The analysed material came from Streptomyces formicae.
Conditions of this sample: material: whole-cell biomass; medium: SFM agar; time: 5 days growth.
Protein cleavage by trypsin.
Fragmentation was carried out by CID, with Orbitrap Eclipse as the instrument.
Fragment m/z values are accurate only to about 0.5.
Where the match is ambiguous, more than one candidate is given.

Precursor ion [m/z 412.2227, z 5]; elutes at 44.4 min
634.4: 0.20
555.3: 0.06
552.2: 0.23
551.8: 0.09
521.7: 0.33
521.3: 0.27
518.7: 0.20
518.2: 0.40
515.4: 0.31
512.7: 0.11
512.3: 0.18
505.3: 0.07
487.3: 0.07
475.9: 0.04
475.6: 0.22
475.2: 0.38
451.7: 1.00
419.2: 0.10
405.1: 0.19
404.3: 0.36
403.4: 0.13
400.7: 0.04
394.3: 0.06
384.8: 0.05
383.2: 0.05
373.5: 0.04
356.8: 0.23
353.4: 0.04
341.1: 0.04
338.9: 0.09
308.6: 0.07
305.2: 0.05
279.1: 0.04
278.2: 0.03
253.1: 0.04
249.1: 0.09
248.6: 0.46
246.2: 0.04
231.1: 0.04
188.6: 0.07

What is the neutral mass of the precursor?
By the relation M = (m/z − 1.00728) × 5, M is 2056.077 Da.

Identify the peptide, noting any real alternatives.
[TMTpro]-VTEAPHHEGIADLHAR
Probability: 99%
Other contenders: -

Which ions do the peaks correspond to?
246.2 [y2] | 248.6 [y4^2] | 383.2 [y3] | 404.3 [b1] | 451.7 [y12^3] | 475.2 [y13^3] | 487.3 [b2-H2O] | 505.3 [b2] | 518.2 [y14^3] | 521.7 [b12^3] | 552.2 [y15^3] | 634.4 [b3]

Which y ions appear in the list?
y2, y3, y4, y12, y13, y14 and y15.

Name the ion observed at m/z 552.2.
The peak at m/z 552.2 is assigned to y15^3, which represents the last 15 residues (TEAPHHEGIADLHAR), charge 3+.

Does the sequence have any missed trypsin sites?
There are none.

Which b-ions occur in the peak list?
b1, b2, b3 and b12.